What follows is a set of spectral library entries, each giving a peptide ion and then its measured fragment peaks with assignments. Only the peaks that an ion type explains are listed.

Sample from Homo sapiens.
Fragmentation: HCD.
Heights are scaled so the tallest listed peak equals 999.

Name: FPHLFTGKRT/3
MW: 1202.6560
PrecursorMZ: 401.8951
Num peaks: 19
110.073 254 imm H
120.083 999 imm F
186.126 41 internal GK
217.136 35 a2
245.132 45 b2
287.173 24 internal TGK
320.520 41 y8^3
352.872 39 y9^3
364.182 40 b3-H2O
382.192 35 b3
398.220 25 internal HLF
461.276 148 y4
480.275 145 y8^2
495.275 35 b4
528.802 29 y9^2
562.328 127 y5
709.396 168 y6
822.486 91 y7
823.484 94 y7 M+1
Reliability: 99%